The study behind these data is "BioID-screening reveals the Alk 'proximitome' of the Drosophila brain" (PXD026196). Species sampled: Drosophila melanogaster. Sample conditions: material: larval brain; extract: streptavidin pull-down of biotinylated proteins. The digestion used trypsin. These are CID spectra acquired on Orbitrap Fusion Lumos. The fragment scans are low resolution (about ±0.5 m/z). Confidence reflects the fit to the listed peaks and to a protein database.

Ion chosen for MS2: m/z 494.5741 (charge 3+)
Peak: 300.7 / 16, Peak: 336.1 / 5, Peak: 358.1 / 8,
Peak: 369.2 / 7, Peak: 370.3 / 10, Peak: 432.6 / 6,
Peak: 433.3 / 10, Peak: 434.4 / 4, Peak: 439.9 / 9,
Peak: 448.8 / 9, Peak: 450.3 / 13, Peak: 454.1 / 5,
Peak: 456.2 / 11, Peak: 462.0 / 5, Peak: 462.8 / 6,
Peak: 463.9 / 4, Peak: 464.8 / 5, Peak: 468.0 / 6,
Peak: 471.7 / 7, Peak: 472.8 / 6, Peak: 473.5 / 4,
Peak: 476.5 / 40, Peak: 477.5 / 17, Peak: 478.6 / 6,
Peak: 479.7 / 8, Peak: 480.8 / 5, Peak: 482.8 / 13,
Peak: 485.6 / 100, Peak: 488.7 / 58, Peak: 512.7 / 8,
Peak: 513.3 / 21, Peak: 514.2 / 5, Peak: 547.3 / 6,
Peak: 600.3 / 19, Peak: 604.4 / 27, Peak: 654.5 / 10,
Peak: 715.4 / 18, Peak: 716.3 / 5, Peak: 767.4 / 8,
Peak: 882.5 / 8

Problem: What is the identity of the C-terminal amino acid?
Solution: Arginine (R)

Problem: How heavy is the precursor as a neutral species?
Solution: 1480.700 Da, from (m/z − 1.00728) × 3.

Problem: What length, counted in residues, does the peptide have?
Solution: 12 residues long.

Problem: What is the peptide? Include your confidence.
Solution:
* (tmtpro)-QGGGYDSGSGHR	very strong, 99%

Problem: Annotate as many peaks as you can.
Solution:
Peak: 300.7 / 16 [y6(2+)], Peak: 336.1 / 5 [none], Peak: 358.1 / 8 [y7(2+)],
Peak: 369.2 / 7 [y3], Peak: 370.3 / 10 [none], Peak: 432.6 / 6 [none],
Peak: 433.3 / 10 [b1], Peak: 434.4 / 4 [none], Peak: 439.9 / 9 [y8(2+)],
Peak: 448.8 / 9 [none], Peak: 450.3 / 13 [none], Peak: 454.1 / 5 [none],
Peak: 456.2 / 11 [y4], Peak: 462.0 / 5 [none], Peak: 462.8 / 6 [none],
Peak: 463.9 / 4 [none], Peak: 464.8 / 5 [none], Peak: 468.0 / 6 [none],
Peak: 471.7 / 7 [none], Peak: 472.8 / 6 [none], Peak: 473.5 / 4 [none],
Peak: 476.5 / 40 [b7-H2O(2+)], Peak: 477.5 / 17 [none], Peak: 478.6 / 6 [none],
Peak: 479.7 / 8 [none], Peak: 480.8 / 5 [none], Peak: 482.8 / 13 [none],
Peak: 485.6 / 100 [b7(2+)], Peak: 488.7 / 58 [p-H2O(3+)], Peak: 512.7 / 8 [none],
Peak: 513.3 / 21 [y5], Peak: 514.2 / 5 [y5 13C], Peak: 547.3 / 6 [b3],
Peak: 600.3 / 19 [y6], Peak: 604.4 / 27 [b4], Peak: 654.5 / 10 [b11(2+)],
Peak: 715.4 / 18 [y7], Peak: 716.3 / 5 [y7 13C], Peak: 767.4 / 8 [b5],
Peak: 882.5 / 8 [b6]